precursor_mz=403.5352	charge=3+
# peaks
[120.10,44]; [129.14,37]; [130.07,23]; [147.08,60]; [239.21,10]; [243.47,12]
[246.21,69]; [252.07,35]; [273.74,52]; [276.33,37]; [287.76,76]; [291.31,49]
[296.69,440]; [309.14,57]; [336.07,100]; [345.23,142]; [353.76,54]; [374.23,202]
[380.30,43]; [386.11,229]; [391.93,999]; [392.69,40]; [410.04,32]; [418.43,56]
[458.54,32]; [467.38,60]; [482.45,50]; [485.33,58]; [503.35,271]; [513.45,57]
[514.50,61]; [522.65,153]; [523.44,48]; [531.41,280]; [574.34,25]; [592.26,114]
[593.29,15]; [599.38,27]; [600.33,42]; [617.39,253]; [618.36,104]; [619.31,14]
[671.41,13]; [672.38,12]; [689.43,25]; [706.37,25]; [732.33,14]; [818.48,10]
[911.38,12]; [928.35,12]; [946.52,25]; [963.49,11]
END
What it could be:
1. FKNSDNEQVK, probability 0.99
Modified residues: none | Formula: C51H81N15O19 | Calculated mass: 1207.5833 Da | Precursor mass error: +0.4 ppm | Bond coverage: 8 of 9 | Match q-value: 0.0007 | From protein: Uncharacterized protein (NWMN_1526, A0A0H3KGW2) | Location: 14-23 | Organism: Staphylococcus aureus | Neutral mass: 1207.584 Da
Peak assignments: 129.14 [y1-H2O], 147.08 [y1], 246.21 [y2], 276.33 [b2], 287.76 [b5-H2O(2+)], 296.69 [b5(2+)], 309.14 [y5(2+)], 353.76 [b6(2+)], 374.23 [y3], 418.43 [b7(2+)], 467.38 [y8(2+)], 482.45 [b8(2+)], 485.33 [y4-H2O], 503.35 [y4], 531.41 [y9(2+)], 574.34 [b5-H2O], 592.26 [b5], 593.29 [b5 isotope], 600.33 [y5-NH3], 617.39 [y5], 618.36 [y5 isotope], 706.37 [b6], 732.33 [y6], 963.49 [b8]

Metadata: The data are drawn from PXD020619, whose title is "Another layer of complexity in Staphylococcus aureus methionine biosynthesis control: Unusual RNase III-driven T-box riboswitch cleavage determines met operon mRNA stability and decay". This one is from Staphylococcus aureus subsp. aureus str. Newman. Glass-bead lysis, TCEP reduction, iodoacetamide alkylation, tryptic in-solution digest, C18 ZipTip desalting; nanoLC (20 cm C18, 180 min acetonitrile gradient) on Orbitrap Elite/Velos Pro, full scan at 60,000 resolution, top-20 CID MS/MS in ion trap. Experimental condition: strain: Newman; material: cells; medium: chemically defined medium without methionine; treatment: methionine addition after methionine deprivation; dose: 10 mM methionine. Peptides were generated by digestion with trypsin. Fragment m/z values are accurate only to about 0.5.